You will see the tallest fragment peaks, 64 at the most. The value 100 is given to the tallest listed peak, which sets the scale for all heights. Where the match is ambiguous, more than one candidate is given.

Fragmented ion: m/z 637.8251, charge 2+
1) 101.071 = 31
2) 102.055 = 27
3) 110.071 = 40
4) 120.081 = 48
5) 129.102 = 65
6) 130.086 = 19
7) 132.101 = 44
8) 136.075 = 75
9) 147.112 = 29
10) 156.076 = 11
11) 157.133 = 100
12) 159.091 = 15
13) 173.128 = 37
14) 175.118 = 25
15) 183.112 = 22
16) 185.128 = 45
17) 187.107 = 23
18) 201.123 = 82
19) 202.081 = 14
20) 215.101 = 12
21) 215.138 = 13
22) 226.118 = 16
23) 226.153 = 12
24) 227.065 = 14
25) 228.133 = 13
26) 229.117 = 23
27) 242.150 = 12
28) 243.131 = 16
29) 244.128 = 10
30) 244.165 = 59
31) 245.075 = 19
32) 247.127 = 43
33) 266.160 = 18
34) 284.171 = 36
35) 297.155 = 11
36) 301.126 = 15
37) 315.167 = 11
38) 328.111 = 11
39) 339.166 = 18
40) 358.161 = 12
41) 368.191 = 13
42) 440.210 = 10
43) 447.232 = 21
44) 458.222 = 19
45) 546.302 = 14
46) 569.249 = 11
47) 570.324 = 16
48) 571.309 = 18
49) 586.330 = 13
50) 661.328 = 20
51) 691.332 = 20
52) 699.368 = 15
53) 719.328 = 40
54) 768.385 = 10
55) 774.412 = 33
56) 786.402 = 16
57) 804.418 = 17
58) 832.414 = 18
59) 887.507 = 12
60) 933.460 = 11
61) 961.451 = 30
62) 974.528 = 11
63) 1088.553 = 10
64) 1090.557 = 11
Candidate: VDKDLQSLEDI (confidence 99%)
Modified residues: none | Calculated monoisotopic mass: 1273.6402 Da | Precursor error: -3.5 ppm | Matched intensity: 20% | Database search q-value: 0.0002 | Source protein: Fibrinogen gamma chain (FGG, P02679) | Location: 62-72 | Protein's organism: Homo sapiens | Peptide ends: one end was not made by the enzyme | Order taken from the database: V1-D2, K3-D4, L8-E9
Peak assignments: 132.101 (y1 +I), 247.127 (y2 +D), 215.101 (b2 +VD), 458.222 (b4 +KD), 571.309 (b5 +L), 699.368 (b6 +Q), 786.402 (b7 +S), 229.117 (y2-H2O), 358.161 (y3-H2O), 440.210 (b4-H2O), 768.385 (b7-H2O), 187.107 (a2), 101.071 (Imm-Q), 102.055 (Imm-E)

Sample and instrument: The study's record names Mycobacterium tuberculosis and Homo sapiens. The proteins underwent trypsin digestion. Acquisition: HCD on Q Exactive.